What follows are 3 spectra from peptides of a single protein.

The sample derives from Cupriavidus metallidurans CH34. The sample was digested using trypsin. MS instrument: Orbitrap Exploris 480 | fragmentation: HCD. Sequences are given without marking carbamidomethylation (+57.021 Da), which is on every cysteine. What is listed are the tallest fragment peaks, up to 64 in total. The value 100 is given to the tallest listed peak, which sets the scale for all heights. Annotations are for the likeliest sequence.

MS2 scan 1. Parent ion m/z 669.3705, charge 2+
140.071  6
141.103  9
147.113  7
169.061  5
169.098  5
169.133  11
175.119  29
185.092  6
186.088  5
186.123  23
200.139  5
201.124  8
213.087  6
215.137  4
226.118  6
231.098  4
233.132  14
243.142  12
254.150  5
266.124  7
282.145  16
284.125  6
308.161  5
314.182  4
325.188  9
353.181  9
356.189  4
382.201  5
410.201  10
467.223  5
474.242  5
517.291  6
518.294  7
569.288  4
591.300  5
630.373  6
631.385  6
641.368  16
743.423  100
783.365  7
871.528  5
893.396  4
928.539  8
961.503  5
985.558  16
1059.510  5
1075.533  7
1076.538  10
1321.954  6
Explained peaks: 175.119 [y1], 743.423 [y7], 871.528 [y8], 928.539 [y9], 985.558 [y10], 169.061 [b2], 282.145 [b3], 353.181 [b4], 410.201 [b5], 467.223 [b6], 382.201 [b9++], 254.150 [a3], 325.188 [a4], 141.103 [int(PA-CO)], 169.098 [int(PA)], 186.088 [int(AGG)], 186.123 [int(GK)], 226.118 [int(PAG)], 314.182 [int(AGGK)]
Best match: (pyro)-QGLAGGKPAGVLMR (confident, 99%)

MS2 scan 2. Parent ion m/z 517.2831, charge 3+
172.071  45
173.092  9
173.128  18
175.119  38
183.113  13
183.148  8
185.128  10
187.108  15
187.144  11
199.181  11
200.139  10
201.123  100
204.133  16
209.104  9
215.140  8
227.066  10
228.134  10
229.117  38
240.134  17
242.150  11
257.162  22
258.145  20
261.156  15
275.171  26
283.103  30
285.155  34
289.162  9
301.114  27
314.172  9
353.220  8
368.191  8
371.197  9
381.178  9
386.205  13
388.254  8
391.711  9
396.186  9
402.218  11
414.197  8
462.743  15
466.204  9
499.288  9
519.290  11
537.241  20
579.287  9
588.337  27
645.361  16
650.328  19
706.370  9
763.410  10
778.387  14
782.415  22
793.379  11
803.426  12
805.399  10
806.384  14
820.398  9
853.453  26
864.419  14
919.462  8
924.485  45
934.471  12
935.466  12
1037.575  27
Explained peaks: 275.171 [y2], 388.254 [y3], 645.361 [y5], 782.415 [y6], 391.711 [y6++], 853.453 [y7], 924.485 [y8], 462.743 [y8++], 1037.575 [y9], 519.290 [y9++], 229.117 [b2], 257.162 [y2-H2O], 499.288 [y4-H2O], 314.172 [y5-H2O++], 201.123 [a2], 258.145 [a3], 283.103 [int(EGN-H2O)], 285.155 [int(GNL)], 301.114 [int(EGN)], 414.197 [int(EGNL)], 466.204 [int(AHQE)]
Best match: VEGNLLAAHQEIQK (confident, 99%)

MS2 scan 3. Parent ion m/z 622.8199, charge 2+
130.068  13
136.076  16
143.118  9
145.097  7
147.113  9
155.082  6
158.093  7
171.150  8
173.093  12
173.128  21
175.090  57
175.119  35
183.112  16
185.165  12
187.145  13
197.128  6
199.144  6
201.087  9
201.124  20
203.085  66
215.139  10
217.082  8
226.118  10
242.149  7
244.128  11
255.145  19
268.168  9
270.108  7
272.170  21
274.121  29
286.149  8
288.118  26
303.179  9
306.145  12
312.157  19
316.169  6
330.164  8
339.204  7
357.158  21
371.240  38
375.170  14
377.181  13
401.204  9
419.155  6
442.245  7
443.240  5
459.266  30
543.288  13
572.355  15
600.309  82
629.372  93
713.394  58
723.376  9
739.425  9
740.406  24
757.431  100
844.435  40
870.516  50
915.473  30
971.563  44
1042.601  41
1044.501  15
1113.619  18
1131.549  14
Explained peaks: 175.119 [y1], 272.170 [y2], 371.240 [y3], 543.288 [y5], 600.309 [y6], 713.394 [y7], 844.435 [y8], 915.473 [y9], 1044.501 [y10], 1131.549 [y11], 201.124 [b2], 330.164 [b3], 401.204 [b4], 158.093 [y1-NH3], 255.145 [y2-NH3], 183.112 [b2-H2O], 312.157 [b3-H2O], 173.128 [a2], 270.108 [int(SEA-H2O)], 288.118 [int(SEA)], 316.169 [int(AML)]
Best match: LSEAMLGGDVPR (confident, 99%)
Probably co-isolated: MAATLQGLGVQR, 2+, precursor 622.84. Ions: 203.085 [b2], 274.121 [b3], 303.179 [y2], 375.170 [b4], 459.266 [y4], 572.355 [y5], 629.372 [y6], 757.431 [y7], 870.516 [y8], 971.563 [y9], 1042.601 [y10]

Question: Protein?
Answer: DNA polymerase III subunit delta (holA, Q1LJ32).

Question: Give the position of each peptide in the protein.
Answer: VEGNLLAAHQEIQK (182-195), LSEAMLGGDVPR (225-236), QGLAGGKPAGVLMR (270-283).

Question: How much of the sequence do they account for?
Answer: 40 of 356 residues; coverage 11%.